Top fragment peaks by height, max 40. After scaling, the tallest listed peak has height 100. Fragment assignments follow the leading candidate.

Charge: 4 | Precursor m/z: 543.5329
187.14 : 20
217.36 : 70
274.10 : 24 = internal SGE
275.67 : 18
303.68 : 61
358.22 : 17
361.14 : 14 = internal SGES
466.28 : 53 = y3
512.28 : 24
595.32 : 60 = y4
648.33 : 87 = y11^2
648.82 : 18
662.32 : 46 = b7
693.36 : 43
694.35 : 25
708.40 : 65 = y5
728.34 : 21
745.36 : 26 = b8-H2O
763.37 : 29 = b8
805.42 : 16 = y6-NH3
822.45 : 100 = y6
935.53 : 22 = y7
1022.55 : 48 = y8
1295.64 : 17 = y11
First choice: FGKGSNATISGESLNLEYRK (confidence 90%)
Calculated monoisotopic mass: 2170.1018 Da; Explained intensity: 66%; Cleavages seen: 9 of 19; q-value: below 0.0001; Measured neutral mass: 2170.102 Da

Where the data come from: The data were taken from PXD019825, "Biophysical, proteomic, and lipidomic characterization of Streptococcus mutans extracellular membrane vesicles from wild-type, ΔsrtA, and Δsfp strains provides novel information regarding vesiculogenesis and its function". The material is from Streptococcus mutans serotype C. Proteolysis: trypsin. Tandem mass spectra were obtained on Q Exactive HF.